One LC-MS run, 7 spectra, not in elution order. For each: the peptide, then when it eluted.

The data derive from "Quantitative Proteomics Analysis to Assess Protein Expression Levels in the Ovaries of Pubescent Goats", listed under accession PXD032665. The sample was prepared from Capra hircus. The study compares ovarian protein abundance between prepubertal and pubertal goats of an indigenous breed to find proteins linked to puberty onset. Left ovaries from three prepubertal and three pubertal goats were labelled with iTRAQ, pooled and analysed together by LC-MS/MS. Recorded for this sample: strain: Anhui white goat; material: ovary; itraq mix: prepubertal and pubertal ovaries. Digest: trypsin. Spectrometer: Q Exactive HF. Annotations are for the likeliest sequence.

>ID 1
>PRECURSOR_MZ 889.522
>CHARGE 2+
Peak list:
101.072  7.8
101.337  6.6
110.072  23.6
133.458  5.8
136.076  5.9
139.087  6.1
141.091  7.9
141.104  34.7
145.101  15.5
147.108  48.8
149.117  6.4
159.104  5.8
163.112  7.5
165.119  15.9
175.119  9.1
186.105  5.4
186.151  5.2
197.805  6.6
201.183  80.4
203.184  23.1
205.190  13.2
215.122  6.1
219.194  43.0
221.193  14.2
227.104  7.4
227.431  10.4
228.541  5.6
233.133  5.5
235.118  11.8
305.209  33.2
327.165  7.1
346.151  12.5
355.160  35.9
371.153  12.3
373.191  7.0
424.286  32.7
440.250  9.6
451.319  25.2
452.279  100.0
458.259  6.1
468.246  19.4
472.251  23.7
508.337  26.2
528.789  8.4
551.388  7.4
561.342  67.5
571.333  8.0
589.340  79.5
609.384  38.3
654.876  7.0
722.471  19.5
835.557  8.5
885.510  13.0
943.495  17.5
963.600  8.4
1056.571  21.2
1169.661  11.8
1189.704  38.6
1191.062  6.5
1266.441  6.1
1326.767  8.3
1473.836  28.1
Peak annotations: 451.319: y1 +K[iTRAQ8plex], 508.337: y2 +G, 609.384: y3 +T, 722.471: y4 +I, 835.557: y5 +L, 963.600: y6 +Q, 1189.704: y8 +PE, 1326.767: y9 +H, 452.279: b1 +[iTRAQ8plex]-F, 589.340: b2 +H, 943.495: b5 +PEQ, 472.251: b5(2+), 1056.571: b6 +L, 528.789: b6(2+), 1169.661: b7 +I, 654.876: y9-18(2+), 571.333: b2-18, 424.286: a1, 561.342: a2, 227.104: internal-PE, 235.118: internal-HP, 355.160: internal-PEQ, 468.246: internal-PEQL, 101.072: imm Q, 110.072: imm H
Top hit: [iTRAQ8plex]-FHPEQLITGK[iTRAQ8plex]
Estimated probability: 99%
Elution time: 39.8 minutes

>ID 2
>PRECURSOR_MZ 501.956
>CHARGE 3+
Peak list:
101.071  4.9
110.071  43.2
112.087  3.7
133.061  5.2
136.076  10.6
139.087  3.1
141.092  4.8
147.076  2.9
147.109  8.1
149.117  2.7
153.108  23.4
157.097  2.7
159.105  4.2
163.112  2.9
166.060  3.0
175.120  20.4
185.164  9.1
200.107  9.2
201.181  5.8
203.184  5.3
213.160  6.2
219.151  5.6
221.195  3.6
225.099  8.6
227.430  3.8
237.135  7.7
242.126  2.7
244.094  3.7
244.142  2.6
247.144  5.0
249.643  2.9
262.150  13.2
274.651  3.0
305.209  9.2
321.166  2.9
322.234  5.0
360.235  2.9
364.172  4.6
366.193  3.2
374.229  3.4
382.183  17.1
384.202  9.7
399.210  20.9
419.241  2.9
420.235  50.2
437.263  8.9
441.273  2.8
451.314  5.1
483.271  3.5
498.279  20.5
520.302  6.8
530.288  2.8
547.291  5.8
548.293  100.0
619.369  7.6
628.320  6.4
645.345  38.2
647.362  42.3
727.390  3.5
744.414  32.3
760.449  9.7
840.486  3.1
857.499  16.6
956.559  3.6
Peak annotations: 175.120: y1 +R, 262.150: y2 +S, 399.210: y3 +H, 200.107: y3(2+), 498.279: y4 +V, 249.643: y4(2+), 645.345: y5 +F, 744.414: y6 +V, 857.499: y7 +L, 956.559: y8 +V, 420.235: b1 +[iTRAQ8plex]-N[Deamidated], 548.293: b2 +Q, 647.362: b3 +V, 760.449: b4 +L, 244.142: y2-18, 382.183: y3-17, 628.320: y5-17, 727.390: y6-17, 840.486: y7-17, 530.288: b2-18, 520.302: a2, 619.369: a3, 185.164: internal-VL-28, 213.160: internal-VL, 225.099: internal-HS, 237.135: internal-VH, 247.144: internal-VF, 384.202: internal-FVH, 483.271: internal-VFVH, 101.071: imm Q, 110.071: imm H, 112.087: imm R-17
Top hit: [iTRAQ8plex]-N[Deamidated]QVLVFVHSR
Estimated probability: 99%
Elution time: 39.0 minutes

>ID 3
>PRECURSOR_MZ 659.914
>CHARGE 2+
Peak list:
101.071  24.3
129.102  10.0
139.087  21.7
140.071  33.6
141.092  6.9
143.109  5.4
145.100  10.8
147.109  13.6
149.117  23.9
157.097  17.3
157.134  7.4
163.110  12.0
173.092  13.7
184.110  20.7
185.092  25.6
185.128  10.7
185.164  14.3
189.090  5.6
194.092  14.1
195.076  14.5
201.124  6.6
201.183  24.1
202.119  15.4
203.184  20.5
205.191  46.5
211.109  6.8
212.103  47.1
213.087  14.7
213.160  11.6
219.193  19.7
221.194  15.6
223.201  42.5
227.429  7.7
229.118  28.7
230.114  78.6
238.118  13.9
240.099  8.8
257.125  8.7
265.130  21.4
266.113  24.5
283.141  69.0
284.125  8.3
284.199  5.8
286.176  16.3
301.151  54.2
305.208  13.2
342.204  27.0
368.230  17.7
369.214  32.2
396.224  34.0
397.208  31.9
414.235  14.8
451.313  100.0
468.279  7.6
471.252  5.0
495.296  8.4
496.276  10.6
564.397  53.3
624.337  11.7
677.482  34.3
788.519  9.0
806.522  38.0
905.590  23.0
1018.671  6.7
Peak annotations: 451.313: y1 +K[iTRAQ8plex], 564.397: y2 +L, 677.482: y3 +L, 806.522: y4 +E, 905.590: y5 +V, 1018.671: y6 +L, 230.114: b2 +QT, 301.151: b3 +A, 414.235: b4 +L, 788.519: y4-18, 212.103: b2-18, 213.087: b2-17, 283.141: b3-18, 284.125: b3-17, 396.224: b4-18, 397.208: b4-17, 495.296: b5-18, 496.276: b5-17, 624.337: b6-18, 101.071: a1, 202.119: a2, 157.134: internal-AL-28, 173.092: internal-TA, 185.128: internal-AL, 185.164: internal-LV-28, 213.160: internal-LV, 229.118: internal-VE, 286.176: internal-TAL, 305.208: whole tag
Top hit: QTALVELLK[iTRAQ8plex]
Estimated probability: 99%
Elution time: 47.4 minutes

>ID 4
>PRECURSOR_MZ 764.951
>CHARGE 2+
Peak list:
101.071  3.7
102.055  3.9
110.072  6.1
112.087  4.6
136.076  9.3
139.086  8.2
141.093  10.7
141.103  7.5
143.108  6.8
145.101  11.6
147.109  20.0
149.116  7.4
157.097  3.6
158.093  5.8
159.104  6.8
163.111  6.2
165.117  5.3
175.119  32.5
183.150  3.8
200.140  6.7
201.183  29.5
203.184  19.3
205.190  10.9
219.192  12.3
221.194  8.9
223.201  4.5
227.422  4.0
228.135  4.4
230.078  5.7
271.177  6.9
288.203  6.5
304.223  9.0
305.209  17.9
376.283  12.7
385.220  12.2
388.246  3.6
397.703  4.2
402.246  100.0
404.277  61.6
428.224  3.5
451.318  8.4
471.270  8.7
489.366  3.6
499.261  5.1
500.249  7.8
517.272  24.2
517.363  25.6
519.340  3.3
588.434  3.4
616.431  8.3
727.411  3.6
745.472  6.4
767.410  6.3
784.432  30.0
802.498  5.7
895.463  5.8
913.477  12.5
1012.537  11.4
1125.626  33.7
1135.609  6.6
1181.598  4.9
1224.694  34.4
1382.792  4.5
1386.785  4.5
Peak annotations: 175.119: y1 +R, 288.203: y2 +L, 402.246: y3 +N, 517.272: y4 +N[Deamidated], 727.411: y6 +PL, 784.432: y7 +G, 913.477: y8 +E, 1012.537: y9 +V, 1125.626: y10 +L, 404.277: b1 +[iTRAQ8plex]-V, 517.363: b2 +L, 616.431: b3 +V, 745.472: b4 +E, 802.498: b5 +G, 158.093: y1-17, 271.177: y2-17, 385.220: y3-17, 499.261: y4-18, 500.249: y4-17, 767.410: y7-17, 895.463: y8-18, 376.283: a1, 489.366: a2, 588.434: a3, 200.140: internal-NL-28, 228.135: internal-NL, 230.078: internal-N[Deamidated]N, 102.055: imm E, 112.087: imm R-17
Top hit: [iTRAQ8plex]-VLVEGPLN[Deamidated]NLR
Estimated probability: 99%
Elution time: 46.0 minutes

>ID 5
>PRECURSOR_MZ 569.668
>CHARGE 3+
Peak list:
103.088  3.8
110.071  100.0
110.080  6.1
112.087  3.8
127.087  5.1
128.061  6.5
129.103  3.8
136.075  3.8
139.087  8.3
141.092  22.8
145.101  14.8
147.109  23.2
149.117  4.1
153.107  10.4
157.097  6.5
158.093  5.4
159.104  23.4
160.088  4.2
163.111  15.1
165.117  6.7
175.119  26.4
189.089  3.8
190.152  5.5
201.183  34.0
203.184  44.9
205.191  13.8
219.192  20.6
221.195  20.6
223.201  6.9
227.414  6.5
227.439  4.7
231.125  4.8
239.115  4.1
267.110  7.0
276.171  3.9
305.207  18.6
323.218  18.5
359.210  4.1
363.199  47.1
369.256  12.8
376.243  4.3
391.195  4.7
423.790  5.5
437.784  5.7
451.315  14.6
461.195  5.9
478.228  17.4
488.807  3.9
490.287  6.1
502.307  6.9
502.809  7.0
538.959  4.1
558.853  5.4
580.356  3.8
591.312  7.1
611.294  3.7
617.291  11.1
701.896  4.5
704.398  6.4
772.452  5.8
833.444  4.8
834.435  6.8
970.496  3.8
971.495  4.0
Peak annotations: 175.119: y1 +R, 276.171: y2 +T, 363.199: y3 +S, 478.228: y4 +N[Deamidated], 591.312: y5 +L, 704.398: y6 +L, 833.444: y7 +E, 970.496: y8 +H, 369.256: b1(2+) +[iTRAQ8plex]-K[iTRAQ8plex], 437.784: b2(2+) +H, 502.307: b3(2+) +E, 558.853: b4(2+) +L, 158.093: y1-17, 461.195: y4-17, 110.071: imm H, 112.087: imm R-17, 502.809: b3(2+) 13C, 971.495: y8 13C
Top hit: [iTRAQ8plex]-K[iTRAQ8plex]HELLN[Deamidated]STR
Estimated probability: 99%
Elution time: 25.0 minutes

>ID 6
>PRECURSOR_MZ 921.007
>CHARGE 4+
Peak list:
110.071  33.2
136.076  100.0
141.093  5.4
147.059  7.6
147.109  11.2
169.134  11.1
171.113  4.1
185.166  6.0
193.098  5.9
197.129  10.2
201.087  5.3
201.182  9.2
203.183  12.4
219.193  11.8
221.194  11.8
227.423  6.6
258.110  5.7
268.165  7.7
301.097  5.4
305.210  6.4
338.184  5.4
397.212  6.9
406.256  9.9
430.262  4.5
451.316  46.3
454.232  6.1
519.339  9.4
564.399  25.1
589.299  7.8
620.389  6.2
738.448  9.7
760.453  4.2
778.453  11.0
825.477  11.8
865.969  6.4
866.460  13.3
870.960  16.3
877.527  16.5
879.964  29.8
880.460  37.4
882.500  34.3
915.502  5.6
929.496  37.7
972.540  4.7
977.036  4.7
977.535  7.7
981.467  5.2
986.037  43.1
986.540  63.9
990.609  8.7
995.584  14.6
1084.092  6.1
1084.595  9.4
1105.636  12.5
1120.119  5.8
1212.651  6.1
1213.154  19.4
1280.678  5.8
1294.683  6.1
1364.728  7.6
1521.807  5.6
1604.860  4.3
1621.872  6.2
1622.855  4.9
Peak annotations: 451.316: y1 +K[iTRAQ8plex], 564.399: y2 +I, 738.448: y3 +C[Propionamide], 825.477: y4 +S, 882.500: y5 +G, 995.584: y6 +I, 406.256: b1 +[iTRAQ8plex]-T, 519.339: b2 +L, 620.389: b3 +T, 778.453: b5 +GT, 877.527: b6 +V, 990.609: b7 +I, 1105.636: b8 +D, 1364.728: b11 +SGD, 1621.872: b14 +GVT, 879.964: b15(2+) +H, 929.496: b16(2+) +V, 986.037: b17(2+) +I, 1084.092: b19(2+) +PV, 1212.651: b22(2+) +AEG, 760.453: b5-18, 870.960: b15-18(2+), 977.036: b17-18(2+), 169.134: internal-PV-28, 171.113: internal-VA, 197.129: internal-PV, 201.087: internal-AE, 258.110: internal-AEG, 268.165: internal-PVA, 338.184: internal-VTH, 110.071: imm H, 136.076: imm Y, 305.210: whole tag, 880.460: b15(2+) 13C, 977.535: b17-18(2+) 13C, 986.540: b17(2+) 13C, 1084.595: b19(2+) 13C
Top hit: [iTRAQ8plex]-TLTGTVIDSGDGVTHVIPVAEGYVIGSC[Propionamide]IK[iTRAQ8plex]
Estimated probability: 90%
Elution time: 55.3 minutes

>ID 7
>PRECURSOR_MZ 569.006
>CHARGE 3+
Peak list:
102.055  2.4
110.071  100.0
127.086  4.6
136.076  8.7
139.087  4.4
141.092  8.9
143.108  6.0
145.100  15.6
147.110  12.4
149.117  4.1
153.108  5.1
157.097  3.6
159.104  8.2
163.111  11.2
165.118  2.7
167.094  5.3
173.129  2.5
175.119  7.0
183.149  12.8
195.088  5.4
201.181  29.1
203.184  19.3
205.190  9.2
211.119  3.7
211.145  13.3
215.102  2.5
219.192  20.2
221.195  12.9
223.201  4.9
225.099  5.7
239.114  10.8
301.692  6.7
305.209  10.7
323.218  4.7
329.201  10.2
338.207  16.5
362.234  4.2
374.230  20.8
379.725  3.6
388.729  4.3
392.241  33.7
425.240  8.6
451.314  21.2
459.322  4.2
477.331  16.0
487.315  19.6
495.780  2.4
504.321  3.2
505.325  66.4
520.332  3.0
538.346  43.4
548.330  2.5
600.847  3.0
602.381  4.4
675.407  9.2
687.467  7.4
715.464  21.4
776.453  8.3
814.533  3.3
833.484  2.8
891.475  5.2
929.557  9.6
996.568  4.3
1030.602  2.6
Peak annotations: 451.314: y1 +K[iTRAQ8plex], 538.346: y2 +S, 675.407: y3 +H, 338.207: y3(2+), 776.453: y4 +T, 388.729: y4(2+), 891.475: y5 +D, 495.780: y6(2+) +V, 600.847: y8(2+) +PL, 392.241: b1 +[iTRAQ8plex]-S, 505.325: b2 +L, 602.381: b3 +P, 715.464: b4 +L, 814.533: b5 +V, 929.557: b6 +D, 1030.602: b7 +T, 520.332: y2-18, 329.201: y3-18(2+), 379.725: y4-18(2+), 487.315: b2-18, 477.331: a2, 687.467: a4, 183.149: internal-LP-28, 211.119: internal-TH-28, 211.145: internal-LP, 215.102: internal-VD, 225.099: internal-HS, 239.114: internal-TH, 425.240: internal-PLVD, 110.071: imm H, 305.209: whole tag
Top hit: [iTRAQ8plex]-SLPLVDTHSK[iTRAQ8plex]
Estimated probability: 99%
Elution time: 34.2 minutes